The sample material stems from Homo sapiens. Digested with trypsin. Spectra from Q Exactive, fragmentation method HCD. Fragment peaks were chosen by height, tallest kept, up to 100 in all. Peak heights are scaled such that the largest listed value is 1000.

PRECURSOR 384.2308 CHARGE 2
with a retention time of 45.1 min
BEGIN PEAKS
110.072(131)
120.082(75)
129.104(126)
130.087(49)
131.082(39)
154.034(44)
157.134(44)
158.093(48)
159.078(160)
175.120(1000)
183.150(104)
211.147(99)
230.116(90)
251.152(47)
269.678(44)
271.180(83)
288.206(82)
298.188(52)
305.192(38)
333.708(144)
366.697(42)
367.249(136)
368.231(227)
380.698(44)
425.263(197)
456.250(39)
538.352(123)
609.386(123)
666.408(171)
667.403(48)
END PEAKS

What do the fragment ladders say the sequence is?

The precursor appears at m/z 384.2308 with charge 2+; its neutral mass is 766.447 Da.

Start at 19.018 (water plus a proton) and follow the y series from the C-terminus:
y1 175.120: +156.102 = R
y2 288.206: +113.086 = L/I
y3 425.263: +137.057 = H
y4 538.352: +113.089 = L/I
y5 609.386: +71.034 = A
y6 666.408: +57.022 = G
Between the last y ion and the whole peptide (MH+): 101.05 = T

Reading the b ions from the N-terminus, with a proton (1.007) as the start:
b2 159.078: +158.071 = perhaps A + S, or G + T (order unknown)
b3 230.116: +71.038 = A

The peptide matched here is TGALHLR; its mass is calculated as 766.445 Da. The masses do not tell L from I, so that choice is not read from the ladders.

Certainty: confident, 99%
Peaks accounted for: imm. H 110.07; a2 131.08; y1-NH3 158.09; b2 159.08; y1 175.12; b3 230.12; LH internal 251.15; y4^2 269.68; y2-NH3 271.18; y2 288.21; y5^2 305.19; y6^2 333.71; y3 425.26; y4 538.35; y5 609.39; y6 666.41